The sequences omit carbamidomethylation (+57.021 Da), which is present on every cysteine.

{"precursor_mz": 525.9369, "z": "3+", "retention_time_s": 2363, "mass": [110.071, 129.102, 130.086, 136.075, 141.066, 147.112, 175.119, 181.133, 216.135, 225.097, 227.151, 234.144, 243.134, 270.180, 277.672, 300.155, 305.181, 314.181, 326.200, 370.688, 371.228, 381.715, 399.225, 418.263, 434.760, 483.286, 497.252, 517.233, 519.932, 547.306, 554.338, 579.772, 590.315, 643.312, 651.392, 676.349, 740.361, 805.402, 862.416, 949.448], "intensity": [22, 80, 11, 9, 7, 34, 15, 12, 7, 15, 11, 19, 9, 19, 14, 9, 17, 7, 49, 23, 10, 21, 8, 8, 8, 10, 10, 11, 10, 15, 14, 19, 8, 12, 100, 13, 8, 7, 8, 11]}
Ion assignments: 129.102 = y1-H2O, 130.086 = y1-NH3, 147.112 = y1, 216.135 = y2-H2O, 234.144 = y2, 305.181 = y3, 314.181 = b5^2+, 418.263 = y4, 519.932 = precursor-H2O^3+, 547.306 = y5, 579.772 = b10^2+, 676.349 = y6, 862.416 = y8, 949.448 = y9
Sequences that fit:
1. KRNVESGEEELASK	99%
Calculated mass: 1574.7900 Da | Explained intensity: 37% | Protein match: Serine/threonine-protein phosphatase PGAM5, mitochondrial (PGAM5, Q96HS1) | Measured neutral mass: 1574.789 Da
Likely also present: VGLEPPPGKR, charge 2, m/z 525.31; its peaks: 175.119 = y1, 270.180 = b3, 399.225 = b4, 554.338 = y5, 651.392 = y6

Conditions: The study covers Homo sapiens and Mus musculus. Protease used: trypsin. The measurements were made on Q Exactive.